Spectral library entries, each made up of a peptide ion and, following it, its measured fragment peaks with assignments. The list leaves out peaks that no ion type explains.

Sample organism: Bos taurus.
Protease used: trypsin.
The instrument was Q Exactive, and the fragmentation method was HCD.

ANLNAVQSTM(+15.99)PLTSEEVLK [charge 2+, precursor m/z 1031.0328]
186.0875 31 b2
228.1337 13 NL internal
260.1961 13 y2
299.1709 21 b3
413.2118 15 b4
467.2241 26 b5-NH3
484.2527 47 b5
566.2930 44 b6-NH3
583.3181 29 b6
694.3568 9 b7-NH3
704.3794 24 y6
805.4255 15 y7
1015.5740 100 y9
1162.5994 13 y10
1263.6505 29 y11
1286.6877 22 y12-CH4SO
1350.6884 58 y12
1460.7086 18 y13-H2O
1461.7106 33 y13-NH3
1478.7388 53 y13
1513.8038 17 y14-CH4SO
1577.8192 18 y14
Estimated confidence: 99%

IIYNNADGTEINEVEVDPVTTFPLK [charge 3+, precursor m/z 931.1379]
147.1126 13 y1
199.1806 20 a2
227.1755 17 b2
244.0931 28 ADG internal
357.2499 46 y3
451.7717 17 y8++
689.3588 13 b6
706.4184 25 y6
804.3887 11 b7
902.5366 100 y8
1017.5627 65 y9
1074.4792 17 b10-NH3
1078.5338 16 y20-H2O++
1091.5020 26 b10
1116.6318 41 y10
1204.5854 16 b11
1245.6744 59 y11
1447.6653 12 b13
Estimated confidence: 99%